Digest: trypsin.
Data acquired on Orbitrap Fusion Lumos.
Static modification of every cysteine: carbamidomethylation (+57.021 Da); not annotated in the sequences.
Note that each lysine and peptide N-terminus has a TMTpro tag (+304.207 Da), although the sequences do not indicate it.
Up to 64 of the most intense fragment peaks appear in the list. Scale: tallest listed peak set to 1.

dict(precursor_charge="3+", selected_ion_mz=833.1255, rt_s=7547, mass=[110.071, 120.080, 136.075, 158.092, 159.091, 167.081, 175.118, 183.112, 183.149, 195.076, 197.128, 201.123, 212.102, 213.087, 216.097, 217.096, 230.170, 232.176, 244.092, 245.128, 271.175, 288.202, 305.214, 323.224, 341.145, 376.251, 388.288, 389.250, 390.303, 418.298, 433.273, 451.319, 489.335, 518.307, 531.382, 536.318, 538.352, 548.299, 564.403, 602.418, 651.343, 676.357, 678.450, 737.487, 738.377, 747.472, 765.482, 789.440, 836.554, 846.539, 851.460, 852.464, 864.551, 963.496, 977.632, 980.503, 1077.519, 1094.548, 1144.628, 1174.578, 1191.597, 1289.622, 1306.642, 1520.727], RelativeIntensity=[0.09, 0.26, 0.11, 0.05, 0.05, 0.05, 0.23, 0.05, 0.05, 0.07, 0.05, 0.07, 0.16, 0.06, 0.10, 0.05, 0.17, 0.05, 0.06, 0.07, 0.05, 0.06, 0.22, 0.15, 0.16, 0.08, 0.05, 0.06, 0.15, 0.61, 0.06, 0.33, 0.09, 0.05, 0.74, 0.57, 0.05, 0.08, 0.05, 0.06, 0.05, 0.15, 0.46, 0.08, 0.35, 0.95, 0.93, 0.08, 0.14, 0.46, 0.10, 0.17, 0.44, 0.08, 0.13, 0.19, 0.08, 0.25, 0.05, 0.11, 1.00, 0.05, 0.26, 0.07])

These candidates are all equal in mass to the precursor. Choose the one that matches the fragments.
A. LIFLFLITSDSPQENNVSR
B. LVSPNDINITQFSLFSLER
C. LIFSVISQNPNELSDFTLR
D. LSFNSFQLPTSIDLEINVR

C: LIFSVISQNPNELSDFTLR.

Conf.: very strong, 99%
Fragment assignments:
y1+	175.118
y2+	288.202
y3+	389.250
y4+	536.318
y5+	651.343
y6+	738.377
y7+	851.460
y8+	980.503
y9+	1094.548
y10+	1191.597
y13+	1520.727
b1+	418.298
b2+	531.382
b3+	678.450
b4+	765.482
b5+	864.551
b6+	977.632
y1-NH3+	158.092
y2-NH3+	271.175
y4-H2O+	518.307
y9-NH3+	1077.519
y10-NH3+	1174.578
b4-H2O+	747.472
b5-H2O+	846.539
a1+	390.303
a4+	737.487
a5+	836.554
int. IS-H2O	183.112
int. IS	201.123
int. NP	212.102
int. SQ	216.097
int. NE	244.092
int. PNE	341.145
Imm-F	120.080
tag ion	305.214